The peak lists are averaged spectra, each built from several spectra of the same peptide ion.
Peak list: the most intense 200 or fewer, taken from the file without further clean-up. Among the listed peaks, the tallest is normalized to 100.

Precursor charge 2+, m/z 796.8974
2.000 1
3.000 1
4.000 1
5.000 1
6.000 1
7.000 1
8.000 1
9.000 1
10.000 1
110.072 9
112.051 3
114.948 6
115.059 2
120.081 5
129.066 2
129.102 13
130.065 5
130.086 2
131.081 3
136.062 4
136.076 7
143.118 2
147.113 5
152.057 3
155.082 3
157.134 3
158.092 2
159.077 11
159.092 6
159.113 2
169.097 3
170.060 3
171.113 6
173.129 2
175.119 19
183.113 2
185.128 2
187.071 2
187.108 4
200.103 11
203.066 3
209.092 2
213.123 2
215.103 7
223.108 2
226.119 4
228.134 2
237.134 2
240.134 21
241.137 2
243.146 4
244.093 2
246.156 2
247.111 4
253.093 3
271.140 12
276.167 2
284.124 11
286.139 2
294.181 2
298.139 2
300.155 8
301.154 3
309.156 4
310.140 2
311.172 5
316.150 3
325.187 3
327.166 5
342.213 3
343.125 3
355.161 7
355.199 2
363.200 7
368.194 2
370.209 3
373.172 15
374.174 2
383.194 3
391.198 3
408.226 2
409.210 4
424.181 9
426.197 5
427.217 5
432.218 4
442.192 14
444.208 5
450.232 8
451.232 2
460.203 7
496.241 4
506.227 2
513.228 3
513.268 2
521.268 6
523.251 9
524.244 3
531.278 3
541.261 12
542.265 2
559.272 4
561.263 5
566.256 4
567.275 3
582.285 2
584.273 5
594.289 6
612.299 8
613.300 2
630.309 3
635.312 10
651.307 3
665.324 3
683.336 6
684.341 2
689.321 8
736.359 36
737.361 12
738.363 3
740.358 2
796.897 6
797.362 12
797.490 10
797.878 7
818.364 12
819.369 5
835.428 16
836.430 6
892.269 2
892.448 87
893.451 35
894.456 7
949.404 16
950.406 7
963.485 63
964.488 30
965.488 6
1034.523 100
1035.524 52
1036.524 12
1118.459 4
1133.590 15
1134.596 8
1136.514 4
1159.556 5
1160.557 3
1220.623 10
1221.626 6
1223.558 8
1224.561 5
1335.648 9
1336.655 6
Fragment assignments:
175.119 → y(1) +R
276.167 → y(2) +T
363.200 → y(3) +S
450.232 → y(4) +S
521.268 → y(5) +A
635.312 → y(6) +N
736.359 → y(7) +T
835.428 → y(8) +V
892.448 → y(9) +G
963.485 → y(10) +A
1034.523 → y(11) +A
1133.590 → y(12) +V
1220.623 → y(13) +S
1335.648 → y(14) +D
159.077 → b(2) +GT
373.172 → b(4) +VD
460.203 → b(5) +S
559.272 → b(6) +V
630.309 → b(7) +A
158.092 → y(1)-NH3
432.218 → y(4)-H2O
409.210 → y(8)-H2O 2+
240.134 → b(3)-H2O
355.161 → b(4)-H2O
442.192 → b(5)-H2O
541.261 → b(6)-H2O
612.299 → b(7)-H2O
683.336 → b(8)-H2O
740.358 → b(9)-H2O
131.081 → a(2)
531.278 → a(6)
796.897 → precursor 2+
129.066 → internal AG
143.118 → internal VA-CO
159.113 → internal SV-CO
169.097 → internal SV-H2O
171.113 → internal VA
187.108 → internal SV
200.103 → internal AAG
203.066 → internal DS
215.103 → internal VD
228.134 → internal AGV
298.139 → internal TVD-H2O
316.150 → internal TVD
241.137 → b(3)-H2O isotope
374.174 → b(4) isotope
451.232 → y(4) isotope
542.265 → b(6)-H2O isotope
613.300 → b(7)-H2O isotope
684.341 → b(8)-H2O isotope
737.361 → y(7) isotope
738.363 → y(7) 2nd isotope
836.430 → y(8) isotope
893.451 → y(9) isotope
894.456 → y(9) 2nd isotope
964.488 → y(10) isotope
965.488 → y(10) 2nd isotope
1035.524 → y(11) isotope
1036.524 → y(11) 2nd isotope
1134.596 → y(12) isotope
1221.626 → y(13) isotope
1336.655 → y(14) isotope
Candidate peptides:
#1 GTVDSVAAGVTNASSTR - near certain, 99%
Elemental formula: C63H109N21O27
Calculated monoisotopic mass: 1591.7802 Da
Protein match: p-hydroxybenzoic acid efflux pump subunit AaeA (aaeA, P46482)
Order taken from the database: G1-T2

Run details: The sample was prepared from Escherichia coli. MS/MS fragmentation: HCD.